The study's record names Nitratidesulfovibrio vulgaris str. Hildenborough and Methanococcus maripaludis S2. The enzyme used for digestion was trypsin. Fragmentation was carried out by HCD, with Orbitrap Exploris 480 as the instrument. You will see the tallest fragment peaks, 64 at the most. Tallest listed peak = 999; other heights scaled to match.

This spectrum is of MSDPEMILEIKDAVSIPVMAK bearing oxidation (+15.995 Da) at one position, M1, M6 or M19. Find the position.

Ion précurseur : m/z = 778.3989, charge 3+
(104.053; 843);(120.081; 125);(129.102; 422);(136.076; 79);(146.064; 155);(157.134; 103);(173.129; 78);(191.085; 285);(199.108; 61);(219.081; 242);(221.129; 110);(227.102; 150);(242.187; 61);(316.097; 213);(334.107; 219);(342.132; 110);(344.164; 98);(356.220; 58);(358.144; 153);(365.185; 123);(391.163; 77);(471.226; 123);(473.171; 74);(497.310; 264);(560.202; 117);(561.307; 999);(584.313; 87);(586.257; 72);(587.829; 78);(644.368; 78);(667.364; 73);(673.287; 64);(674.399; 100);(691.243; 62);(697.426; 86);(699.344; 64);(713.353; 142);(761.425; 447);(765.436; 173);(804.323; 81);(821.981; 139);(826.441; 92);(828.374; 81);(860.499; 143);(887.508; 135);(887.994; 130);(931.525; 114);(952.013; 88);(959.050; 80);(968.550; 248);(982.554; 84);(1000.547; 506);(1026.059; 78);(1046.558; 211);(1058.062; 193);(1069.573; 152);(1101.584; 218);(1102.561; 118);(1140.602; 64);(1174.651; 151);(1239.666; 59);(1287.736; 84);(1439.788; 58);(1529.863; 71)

For y5 at 561.307, y7 at 761.425 and y10 at 1046.558, M19 gives a match and placement on M6 gives none. The ion evidence from y5 at 561.307, y7 at 761.425 and y18++ at 1000.547 matches a modified M19 and not a modification on M1. Answer: M19 (MSDPEMILEIKDAVSIPVM[+15.9949]AK).

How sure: 0.99
Ion assignments:
immonium M	104.053
y1-H2O	129.102
a2	191.085
internal-PE-CO	199.108
b2	219.081
internal-PE	227.102
internal-IK	242.187
b3-H2O	316.097
b3	334.107
internal-DPE	342.132
internal-PVM[+15.9949]	344.164
internal-ILE	356.220
internal-PEM	358.144
y3	365.185
internal-PEMI	471.226
internal-DPEM	473.171
y5-CH4SO	497.310
b5	560.202
y5	561.307
internal-PEMIL	584.313
y11++	587.829
y12++	644.368
y18+++	667.364
y6	674.399
b6	691.243
y7-CH4SO	697.426
internal-PEMILE	713.353
y7	761.425
y14++	765.436
b7	804.323
y15++	821.981
y8	860.499
y16++	887.508
y9	931.525
y17++	952.013
y18-CH4SO++	968.550
y10-CH4SO	982.554
y18++	1000.547
y19-CH4SO++	1026.059
y10	1046.558
y19++	1058.062
y20-CH4SO++	1069.573
y20++	1101.584
y11	1174.651
y12	1287.736
y14	1529.863